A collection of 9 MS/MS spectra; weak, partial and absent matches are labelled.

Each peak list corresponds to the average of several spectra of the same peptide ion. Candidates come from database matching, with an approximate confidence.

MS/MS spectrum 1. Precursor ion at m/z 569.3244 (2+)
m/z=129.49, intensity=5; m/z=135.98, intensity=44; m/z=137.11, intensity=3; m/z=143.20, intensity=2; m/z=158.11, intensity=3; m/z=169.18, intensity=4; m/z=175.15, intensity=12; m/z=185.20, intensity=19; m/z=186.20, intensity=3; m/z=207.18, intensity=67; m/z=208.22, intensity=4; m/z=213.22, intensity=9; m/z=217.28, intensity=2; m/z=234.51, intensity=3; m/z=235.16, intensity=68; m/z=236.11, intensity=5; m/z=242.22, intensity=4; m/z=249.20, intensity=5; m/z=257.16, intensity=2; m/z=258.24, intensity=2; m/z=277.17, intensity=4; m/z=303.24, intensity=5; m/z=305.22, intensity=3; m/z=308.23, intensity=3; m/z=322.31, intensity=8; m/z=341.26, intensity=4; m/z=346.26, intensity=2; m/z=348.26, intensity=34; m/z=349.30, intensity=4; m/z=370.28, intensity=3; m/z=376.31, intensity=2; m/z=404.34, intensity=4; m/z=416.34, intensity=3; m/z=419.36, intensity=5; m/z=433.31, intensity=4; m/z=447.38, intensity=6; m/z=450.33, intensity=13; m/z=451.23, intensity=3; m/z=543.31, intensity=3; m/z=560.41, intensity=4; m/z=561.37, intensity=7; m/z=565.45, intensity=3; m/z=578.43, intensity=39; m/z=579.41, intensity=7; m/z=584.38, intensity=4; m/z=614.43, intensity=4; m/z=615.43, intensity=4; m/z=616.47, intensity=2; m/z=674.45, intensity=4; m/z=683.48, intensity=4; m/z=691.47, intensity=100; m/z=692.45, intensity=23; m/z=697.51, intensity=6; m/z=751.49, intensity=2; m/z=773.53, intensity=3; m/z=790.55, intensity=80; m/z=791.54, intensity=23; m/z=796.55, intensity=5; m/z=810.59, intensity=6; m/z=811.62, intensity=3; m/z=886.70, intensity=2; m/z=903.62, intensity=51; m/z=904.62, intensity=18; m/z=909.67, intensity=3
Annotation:
- 175.15: y(1)
- 322.31: y(2)
- 450.33: y(3)
- 578.43: y(4)
- 691.47: y(5)
- 790.55: y(6)
- 903.62: y(7)
- 235.16: b(2)
- 348.26: b(3)
- 447.38: b(4)
- 305.22: y(2)-NH3
- 433.31: y(3)-NH3
- 561.37: y(4)-NH3
- 674.45: y(5)-NH3
- 773.53: y(6)-NH3
- 207.18: a(2)
- 419.36: a(4)
- 135.98: imm Y
- 451.23: y(3) M+1
- 579.41: y(4) M+1
- 692.45: y(5) M+1
- 791.54: y(6) M+1
- 904.62: y(7) M+1
Sequences that fit: {"AYLVIQQFR": "99%"}

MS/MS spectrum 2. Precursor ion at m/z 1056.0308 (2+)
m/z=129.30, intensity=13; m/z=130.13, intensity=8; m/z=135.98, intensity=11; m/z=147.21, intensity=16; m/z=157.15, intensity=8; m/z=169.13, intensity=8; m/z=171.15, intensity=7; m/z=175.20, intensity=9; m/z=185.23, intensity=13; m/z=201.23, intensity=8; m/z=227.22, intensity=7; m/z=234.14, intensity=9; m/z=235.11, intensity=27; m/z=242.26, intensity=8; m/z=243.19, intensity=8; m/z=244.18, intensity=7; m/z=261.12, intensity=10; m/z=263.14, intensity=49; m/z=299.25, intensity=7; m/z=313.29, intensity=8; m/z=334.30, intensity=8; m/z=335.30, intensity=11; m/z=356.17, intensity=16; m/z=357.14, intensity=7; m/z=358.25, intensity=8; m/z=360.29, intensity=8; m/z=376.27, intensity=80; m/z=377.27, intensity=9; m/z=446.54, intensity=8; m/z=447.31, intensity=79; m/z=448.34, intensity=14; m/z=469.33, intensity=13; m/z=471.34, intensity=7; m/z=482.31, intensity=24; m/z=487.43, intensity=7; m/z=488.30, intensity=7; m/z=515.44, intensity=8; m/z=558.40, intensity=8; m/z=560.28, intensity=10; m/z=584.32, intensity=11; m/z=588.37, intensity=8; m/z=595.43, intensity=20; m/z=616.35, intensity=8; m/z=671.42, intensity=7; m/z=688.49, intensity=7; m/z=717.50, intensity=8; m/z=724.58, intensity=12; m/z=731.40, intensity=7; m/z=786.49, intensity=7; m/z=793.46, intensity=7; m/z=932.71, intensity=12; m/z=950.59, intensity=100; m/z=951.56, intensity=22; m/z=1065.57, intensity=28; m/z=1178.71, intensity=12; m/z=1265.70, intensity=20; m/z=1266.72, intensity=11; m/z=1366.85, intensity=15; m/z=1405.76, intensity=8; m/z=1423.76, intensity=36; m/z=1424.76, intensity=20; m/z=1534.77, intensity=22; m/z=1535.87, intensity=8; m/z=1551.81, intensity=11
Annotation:
- 147.21: y(1)
- 234.14: y(2)
- 335.30: y(3)
- 482.31: y(4)
- 595.43: y(5)
- 724.58: y(6)
- 950.59: y(8)
- 1065.57: y(9)
- 1178.71: y(10)
- 1265.70: y(11)
- 1366.85: y(12)
- 1423.76: y(13)
- 1551.81: y(14)
- 263.14: b(2)
- 376.27: b(3)
- 447.31: b(4)
- 560.28: b(5)
- 688.49: b(6)
- 1405.76: y(13)-H2O
- 1534.77: y(14)-NH3
- 358.25: b(3)-H2O
- 671.42: b(6)-NH3
- 235.11: a(2)
- 717.50: a(7)
- 377.27: b(3) M+1
- 448.34: b(4) M+1
- 951.56: y(8) M+1
- 1266.72: y(11) M+1
- 1424.76: y(13) M+1
- 1535.87: y(14)-NH3 M+1
Sequences that fit: {"DFLAIQGTSLDPEELFTSK": "99%"}

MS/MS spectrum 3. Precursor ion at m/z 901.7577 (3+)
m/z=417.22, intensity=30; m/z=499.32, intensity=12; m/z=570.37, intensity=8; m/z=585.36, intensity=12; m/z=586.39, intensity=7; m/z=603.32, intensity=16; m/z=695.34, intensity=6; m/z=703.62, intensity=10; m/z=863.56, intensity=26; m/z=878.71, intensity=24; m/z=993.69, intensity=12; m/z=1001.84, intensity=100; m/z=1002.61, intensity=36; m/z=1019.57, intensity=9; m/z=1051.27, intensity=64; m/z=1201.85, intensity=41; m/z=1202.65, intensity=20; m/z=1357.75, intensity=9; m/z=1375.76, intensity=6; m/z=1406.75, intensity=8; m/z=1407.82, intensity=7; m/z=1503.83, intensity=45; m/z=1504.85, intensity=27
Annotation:
- 863.56: y(8)
- 1019.57: y(9)
- 1406.75: y(12)
- 1503.83: y(13)
- 878.71: y(15)++
- 1001.84: y(17)++
- 1051.27: y(18)++
- 1201.85: y(20)++
- 417.22: b(4)
- 603.32: b(5)
- 585.36: b(5)-H2O
- 703.62: y(12)++ or b(18)+++
- 1407.82: y(12) M+1
- 1504.85: y(13) M+1
Sequences that fit: {"DSVDWVFVDHPSYHRPGNLYGDK": "90%"}

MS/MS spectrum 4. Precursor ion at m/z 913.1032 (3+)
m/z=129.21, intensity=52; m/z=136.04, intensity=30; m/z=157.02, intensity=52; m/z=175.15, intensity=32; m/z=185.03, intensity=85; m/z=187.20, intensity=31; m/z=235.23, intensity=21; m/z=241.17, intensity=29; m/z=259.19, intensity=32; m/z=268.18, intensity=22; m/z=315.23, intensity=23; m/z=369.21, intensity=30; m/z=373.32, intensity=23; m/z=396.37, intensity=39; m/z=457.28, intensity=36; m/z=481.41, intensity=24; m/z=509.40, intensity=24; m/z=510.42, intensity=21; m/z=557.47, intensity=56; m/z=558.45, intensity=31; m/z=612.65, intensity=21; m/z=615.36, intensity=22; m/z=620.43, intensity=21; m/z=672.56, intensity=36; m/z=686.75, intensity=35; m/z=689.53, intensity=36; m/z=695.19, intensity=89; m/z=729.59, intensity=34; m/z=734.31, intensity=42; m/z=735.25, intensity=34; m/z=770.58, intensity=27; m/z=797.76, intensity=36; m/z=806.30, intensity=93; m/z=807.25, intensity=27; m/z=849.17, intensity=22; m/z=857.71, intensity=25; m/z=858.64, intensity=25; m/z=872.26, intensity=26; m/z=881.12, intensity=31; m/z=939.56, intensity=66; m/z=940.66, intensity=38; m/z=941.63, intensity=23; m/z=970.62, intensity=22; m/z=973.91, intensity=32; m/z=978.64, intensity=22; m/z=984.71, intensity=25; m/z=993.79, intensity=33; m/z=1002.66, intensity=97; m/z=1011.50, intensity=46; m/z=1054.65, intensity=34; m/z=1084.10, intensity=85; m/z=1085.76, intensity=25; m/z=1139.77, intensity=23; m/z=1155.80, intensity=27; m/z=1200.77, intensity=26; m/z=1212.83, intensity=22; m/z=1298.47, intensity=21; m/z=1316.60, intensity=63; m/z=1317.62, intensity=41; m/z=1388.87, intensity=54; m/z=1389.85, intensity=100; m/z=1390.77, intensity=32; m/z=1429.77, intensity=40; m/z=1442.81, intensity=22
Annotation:
- 175.15: y(1)
- 557.47: y(5)
- 672.56: y(6)
- 939.56: y(9)
- 1054.65: y(10)
- 1155.80: y(11)
- 1389.85: y(13)
- 881.12: y(16)++
- 973.91: y(18)++
- 1002.66: y(19)++
- 1084.10: y(20)++
- 1212.83: y(22)++
- 185.03: b(2)
- 734.31: b(6)
- 872.26: y(16)-H2O++
- 157.02: a(2) or y(1)-H2O
- 136.04: imm Y
- 940.66: y(9) M+1
- 1390.77: y(13) M+1
Sequences that fit: {"ALEEQYGGEEELPHTN(deam)PGLDTAPLR": "99%"}

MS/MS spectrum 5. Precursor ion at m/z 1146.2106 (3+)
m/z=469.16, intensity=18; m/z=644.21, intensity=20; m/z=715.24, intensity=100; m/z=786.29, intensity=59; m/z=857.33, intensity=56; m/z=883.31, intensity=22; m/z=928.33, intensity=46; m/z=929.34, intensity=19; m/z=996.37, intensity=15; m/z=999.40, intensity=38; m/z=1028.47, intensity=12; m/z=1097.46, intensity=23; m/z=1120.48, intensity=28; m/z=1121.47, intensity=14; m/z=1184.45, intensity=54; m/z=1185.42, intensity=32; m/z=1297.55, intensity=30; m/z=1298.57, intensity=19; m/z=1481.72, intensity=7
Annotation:
- 883.31: y(8)
- 996.37: y(9)
- 1097.46: y(10)
- 1184.45: y(11)
- 1297.55: y(12)
- 1481.72: y(14)
- 644.21: b(6)
- 715.24: b(7)
- 786.29: b(8)
- 857.33: b(9)
- 928.33: b(10)
- 999.40: b(11)
- 929.34: b(10) M+1
- 1185.42: y(11) M+1
- 1298.57: y(12) M+1
Sequences that fit: {"(ac)-ASAEDQAAAAALLGGDPAAFDALLSTLM(ox)SSSNADR": "90%"}

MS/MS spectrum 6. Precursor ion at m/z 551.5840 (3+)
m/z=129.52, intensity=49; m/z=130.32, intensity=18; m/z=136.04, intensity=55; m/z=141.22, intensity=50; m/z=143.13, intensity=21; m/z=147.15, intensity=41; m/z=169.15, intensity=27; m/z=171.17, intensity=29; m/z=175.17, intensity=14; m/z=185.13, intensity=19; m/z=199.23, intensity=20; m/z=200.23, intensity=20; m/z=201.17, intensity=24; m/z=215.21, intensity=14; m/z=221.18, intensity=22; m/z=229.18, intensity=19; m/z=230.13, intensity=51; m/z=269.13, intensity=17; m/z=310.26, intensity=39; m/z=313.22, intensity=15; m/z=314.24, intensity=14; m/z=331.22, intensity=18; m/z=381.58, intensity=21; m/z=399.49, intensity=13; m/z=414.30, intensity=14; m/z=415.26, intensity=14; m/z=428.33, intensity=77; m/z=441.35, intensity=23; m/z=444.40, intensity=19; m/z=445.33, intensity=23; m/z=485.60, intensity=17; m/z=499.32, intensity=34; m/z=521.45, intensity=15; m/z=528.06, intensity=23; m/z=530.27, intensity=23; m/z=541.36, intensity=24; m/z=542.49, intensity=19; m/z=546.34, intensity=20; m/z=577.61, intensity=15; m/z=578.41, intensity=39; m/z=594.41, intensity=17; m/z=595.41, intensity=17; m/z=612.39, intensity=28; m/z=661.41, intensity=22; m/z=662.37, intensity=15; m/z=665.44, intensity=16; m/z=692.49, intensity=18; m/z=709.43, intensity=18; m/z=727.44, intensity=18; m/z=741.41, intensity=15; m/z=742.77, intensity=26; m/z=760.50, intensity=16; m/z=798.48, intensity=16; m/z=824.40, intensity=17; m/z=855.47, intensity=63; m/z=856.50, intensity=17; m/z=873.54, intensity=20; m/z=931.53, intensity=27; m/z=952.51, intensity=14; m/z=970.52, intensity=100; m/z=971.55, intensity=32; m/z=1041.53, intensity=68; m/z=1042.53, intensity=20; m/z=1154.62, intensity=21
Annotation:
- 147.15: y(1)
- 310.26: y(2)
- 441.35: y(3)
- 221.18: y(3)++
- 578.41: y(4)
- 741.41: y(5)
- 970.52: y(8)
- 1041.53: y(9)
- 521.45: y(9)++
- 1154.62: y(10)
- 692.49: y(12)++
- 742.77: y(13)++
- 169.15: b(2)
- 499.32: b(5)
- 612.39: b(6)
- 952.51: y(8)-H2O
- 594.41: b(6)-H2O
- 665.44: b(7)-H2O
- 141.22: a(2)
- 428.33: y(7)++ or b(9)++
- 798.48: y(6) or b(8)
- 855.47: y(7) or b(9)
- 136.04: imm Y
- 971.55: y(8) M+1
- 1042.53: y(9) M+1
Sequences that fit: {"APTNN(deam)LADGGYHMYK": "50%", "APTN(deam)NLADGGYHMYK": "45%"}

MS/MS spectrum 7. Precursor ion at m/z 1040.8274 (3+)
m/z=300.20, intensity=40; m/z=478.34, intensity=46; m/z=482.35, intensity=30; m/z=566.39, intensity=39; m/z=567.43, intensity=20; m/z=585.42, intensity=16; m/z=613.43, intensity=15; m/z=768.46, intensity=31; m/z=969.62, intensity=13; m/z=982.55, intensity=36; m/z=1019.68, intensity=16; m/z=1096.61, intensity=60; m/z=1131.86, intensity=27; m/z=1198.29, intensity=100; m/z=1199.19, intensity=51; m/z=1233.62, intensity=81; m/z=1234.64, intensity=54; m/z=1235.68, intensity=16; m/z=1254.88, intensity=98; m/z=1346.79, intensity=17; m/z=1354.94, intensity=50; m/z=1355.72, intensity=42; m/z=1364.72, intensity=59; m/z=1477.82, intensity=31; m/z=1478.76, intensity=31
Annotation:
- 566.39: y(4)
- 768.46: y(6)
- 982.55: y(8)
- 1096.61: y(9)
- 1233.62: y(10)
- 1364.72: y(11)
- 1477.82: y(12)
- 1198.29: y(20)++
- 1254.88: y(21)++
- 1354.94: y(23)++
- 300.20: b(3)
- 613.43: b(6)
- 1131.86: y(19)-H2O++
- 585.42: a(6)
- 1234.64: y(10) M+1
- 1478.76: y(12) M+1
Sequences that fit: {"ELGLTVLDEDDNDTLLMHNITSDDIYR": "90%"}

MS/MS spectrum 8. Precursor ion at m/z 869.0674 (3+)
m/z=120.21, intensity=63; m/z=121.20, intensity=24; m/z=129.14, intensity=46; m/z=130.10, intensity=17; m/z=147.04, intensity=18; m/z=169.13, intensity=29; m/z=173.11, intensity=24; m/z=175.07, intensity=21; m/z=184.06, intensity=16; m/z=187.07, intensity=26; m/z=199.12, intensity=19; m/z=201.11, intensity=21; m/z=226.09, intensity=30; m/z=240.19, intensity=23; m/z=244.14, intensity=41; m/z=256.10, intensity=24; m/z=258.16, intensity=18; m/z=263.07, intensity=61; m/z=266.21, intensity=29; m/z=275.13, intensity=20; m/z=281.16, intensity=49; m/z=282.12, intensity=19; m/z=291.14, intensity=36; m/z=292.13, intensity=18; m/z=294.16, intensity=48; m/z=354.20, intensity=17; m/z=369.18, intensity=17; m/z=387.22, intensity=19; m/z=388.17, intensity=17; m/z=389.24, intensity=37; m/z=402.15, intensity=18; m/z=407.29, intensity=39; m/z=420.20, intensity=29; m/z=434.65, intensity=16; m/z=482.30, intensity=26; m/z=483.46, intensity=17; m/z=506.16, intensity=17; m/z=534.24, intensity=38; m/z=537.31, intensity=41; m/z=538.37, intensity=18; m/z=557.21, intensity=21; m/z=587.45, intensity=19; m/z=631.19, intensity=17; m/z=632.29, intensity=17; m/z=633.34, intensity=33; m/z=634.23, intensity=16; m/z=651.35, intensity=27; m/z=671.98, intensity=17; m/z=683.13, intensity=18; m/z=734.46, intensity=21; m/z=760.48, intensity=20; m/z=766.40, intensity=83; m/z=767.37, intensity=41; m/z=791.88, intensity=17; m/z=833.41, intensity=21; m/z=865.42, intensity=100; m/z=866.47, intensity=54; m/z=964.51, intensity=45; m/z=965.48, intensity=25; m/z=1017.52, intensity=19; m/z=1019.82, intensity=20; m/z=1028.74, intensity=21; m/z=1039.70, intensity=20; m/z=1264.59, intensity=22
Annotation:
- 147.04: y(1)
- 275.13: y(2)
- 389.24: y(4)
- 651.35: y(6)
- 766.40: y(7)
- 865.42: y(8)
- 964.51: y(9)
- 1264.59: y(13)
- 760.48: y(16)++
- 129.14: y(1)-H2O
- 258.16: y(2)-NH3
- 534.24: b(4)-NH3
- 631.19: b(5)-NH3
- 120.21: imm F
- 767.37: y(7) M+1
- 866.47: y(8) M+1
- 965.48: y(9) M+1
Sequences that fit: {"C(cam)FENPPVLEPASGGGEVVDDFGGQK": "90%"}

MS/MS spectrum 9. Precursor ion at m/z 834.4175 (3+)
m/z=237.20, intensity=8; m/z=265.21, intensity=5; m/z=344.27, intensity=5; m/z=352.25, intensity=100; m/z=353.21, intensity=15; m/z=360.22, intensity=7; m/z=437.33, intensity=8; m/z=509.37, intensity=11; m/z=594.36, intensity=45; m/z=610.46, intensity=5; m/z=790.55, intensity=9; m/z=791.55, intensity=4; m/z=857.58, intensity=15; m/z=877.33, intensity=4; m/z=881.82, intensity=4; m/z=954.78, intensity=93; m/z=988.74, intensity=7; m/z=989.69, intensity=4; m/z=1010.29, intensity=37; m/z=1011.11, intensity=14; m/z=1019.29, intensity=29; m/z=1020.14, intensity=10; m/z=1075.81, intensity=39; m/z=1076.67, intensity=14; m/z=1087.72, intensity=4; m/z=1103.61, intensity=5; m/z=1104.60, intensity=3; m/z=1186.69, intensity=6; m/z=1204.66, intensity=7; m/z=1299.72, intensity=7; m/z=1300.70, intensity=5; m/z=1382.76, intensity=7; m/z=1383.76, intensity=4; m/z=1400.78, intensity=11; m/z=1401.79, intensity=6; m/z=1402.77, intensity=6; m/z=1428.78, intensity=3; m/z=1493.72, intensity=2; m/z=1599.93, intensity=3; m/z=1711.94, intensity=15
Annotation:
- 1711.94: y(14)
- 954.78: y(16)++
- 1019.29: y(17)++
- 1075.81: y(18)++
- 352.25: b(3)
- 594.36: b(5)
- 790.55: b(7)
- 1204.66: y(10)-NH3
- 1010.29: y(17)-H2O++
- 988.74: b(17)-H2O++
- 1087.72: b(19)-H2O++
- 437.33: a(4)
- 353.21: b(3) M+1
- 791.55: b(7) M+1
Sequences that fit: {"DVHLEPVPFDMDRDLITPTYK": "60%"}

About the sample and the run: Species: Zea mays. The method of fragmentation was HCD. Fragment tolerance: 0.5 m/z.